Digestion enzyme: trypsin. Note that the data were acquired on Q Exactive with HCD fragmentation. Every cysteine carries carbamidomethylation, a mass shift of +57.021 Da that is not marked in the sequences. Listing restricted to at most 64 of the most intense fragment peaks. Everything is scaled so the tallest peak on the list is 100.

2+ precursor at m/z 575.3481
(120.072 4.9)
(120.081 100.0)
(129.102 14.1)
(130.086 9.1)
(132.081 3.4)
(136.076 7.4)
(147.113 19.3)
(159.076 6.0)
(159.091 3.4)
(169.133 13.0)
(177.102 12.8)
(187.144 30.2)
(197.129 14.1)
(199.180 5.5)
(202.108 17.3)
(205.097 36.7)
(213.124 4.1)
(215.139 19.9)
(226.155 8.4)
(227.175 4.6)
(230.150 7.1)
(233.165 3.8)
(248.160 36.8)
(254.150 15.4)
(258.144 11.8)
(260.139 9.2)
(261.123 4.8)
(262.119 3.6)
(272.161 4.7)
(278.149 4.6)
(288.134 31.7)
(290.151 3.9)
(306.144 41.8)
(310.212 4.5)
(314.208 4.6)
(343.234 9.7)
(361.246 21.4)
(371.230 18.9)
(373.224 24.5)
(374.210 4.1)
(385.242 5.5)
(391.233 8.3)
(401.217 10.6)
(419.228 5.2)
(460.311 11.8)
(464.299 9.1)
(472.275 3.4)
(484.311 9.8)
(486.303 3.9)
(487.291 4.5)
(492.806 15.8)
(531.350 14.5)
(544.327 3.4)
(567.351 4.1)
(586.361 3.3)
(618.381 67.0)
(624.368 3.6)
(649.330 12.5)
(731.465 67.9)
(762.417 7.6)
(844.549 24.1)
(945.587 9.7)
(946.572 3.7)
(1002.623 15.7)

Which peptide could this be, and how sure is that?
FGTLLSAVITK, 99%

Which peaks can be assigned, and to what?
120.081 → imm F
129.102 → y1-H2O
130.086 → y1-NH3
147.113 → y1
159.076 → int(GT)
177.102 → a2
187.144 → int(TL-CO)
197.129 → int(TL-H2O)
199.180 → int(LL-CO)
205.097 → b2
215.139 → int(TL)
227.175 → int(LL)
230.150 → y2-H2O
248.160 → y2
254.150 → int(GTL-H2O)
258.144 → int(SAV)
272.161 → int(GTL)
278.149 → a3
288.134 → b3-H2O
306.144 → b3
314.208 → int(LLS)
343.234 → y3-H2O
361.246 → y3
371.230 → int(LSAV)
385.242 → int(GTLL)
391.233 → a4
401.217 → b4-H2O
419.228 → b4
460.311 → y4
464.299 → y9-H2O^2
492.806 → y10-H2O^2
531.350 → y5
618.381 → y6
731.465 → y7
844.549 → y8
1002.623 → y10

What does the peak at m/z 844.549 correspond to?
The peak at m/z 844.549 is assigned to y8, which represents the last 8 residues (LLSAVITK), charge 1+.

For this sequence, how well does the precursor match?
That is an error of +1.0 ppm, since the calculated m/z is 575.3475.

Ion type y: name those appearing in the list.
y1, y2, y3, y4, y5, y6, y7, y8 and y10.

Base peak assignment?
m/z 120.081: imm F, the immonium ion of phenylalanine.